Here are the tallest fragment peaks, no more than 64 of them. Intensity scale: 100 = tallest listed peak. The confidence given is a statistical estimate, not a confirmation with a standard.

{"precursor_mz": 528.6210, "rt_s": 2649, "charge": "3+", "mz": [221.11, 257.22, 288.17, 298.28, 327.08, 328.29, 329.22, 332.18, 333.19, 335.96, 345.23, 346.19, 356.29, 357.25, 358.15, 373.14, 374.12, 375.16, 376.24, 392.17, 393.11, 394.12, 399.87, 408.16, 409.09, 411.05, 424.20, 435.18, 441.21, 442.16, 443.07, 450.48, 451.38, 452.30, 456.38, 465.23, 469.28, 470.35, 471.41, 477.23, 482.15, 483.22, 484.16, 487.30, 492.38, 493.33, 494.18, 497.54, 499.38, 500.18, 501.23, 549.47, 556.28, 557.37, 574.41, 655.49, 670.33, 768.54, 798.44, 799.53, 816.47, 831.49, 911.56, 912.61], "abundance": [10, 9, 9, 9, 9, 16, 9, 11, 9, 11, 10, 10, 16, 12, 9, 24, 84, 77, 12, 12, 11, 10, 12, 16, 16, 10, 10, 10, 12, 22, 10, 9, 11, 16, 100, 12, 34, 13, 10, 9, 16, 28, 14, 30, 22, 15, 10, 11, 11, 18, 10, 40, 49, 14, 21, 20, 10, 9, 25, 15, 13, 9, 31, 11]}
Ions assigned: [(456.38, "b8(2+)"), (556.28, "y6-H2O"), (549.47, "b10(2+)"), (469.28, "y5-H2O"), (911.56, "b8"), (487.30, "y5"), (798.44, "b7"), (574.41, "y6"), (799.53, "b7 iso1"), (557.37, "y6-H2O iso1"), (470.35, "y5-H2O iso1"), (399.87, "b7(2+)"), (335.96, "b6(2+)"), (912.61, "b8 iso1"), (670.33, "b6"), (298.28, "b2")]
Proposed peptide: (fo)-RLESGVQIVSGTPGR, probability 70% or RLES(fo)GVQIVSGTPGR, probability 15% or another sequence or form, probability 15%
Positional isomers that this scan does not fully resolve.
Source protein: Probable eukaryotic initiation factor 4A (TCDM_08391, V5ASE8)
Residues: 137-151
Protein's organism: Trypanosoma cruzi
Observed mass: 1582.841 Da

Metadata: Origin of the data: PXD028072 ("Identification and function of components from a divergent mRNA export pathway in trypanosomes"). Sample origin: Trypanosoma cruzi Dm28c. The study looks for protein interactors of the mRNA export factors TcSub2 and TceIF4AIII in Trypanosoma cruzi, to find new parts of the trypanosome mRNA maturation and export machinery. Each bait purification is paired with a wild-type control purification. Conditions of this sample: strain: Dm28c; treatment: pull-down bait TceIF4AIII. The peptides come from proteins digested with trypsin. Instrument of acquisition: LTQ Orbitrap XL ETD. Low-resolution MS/MS; allow 0.5 m/z on fragment masses.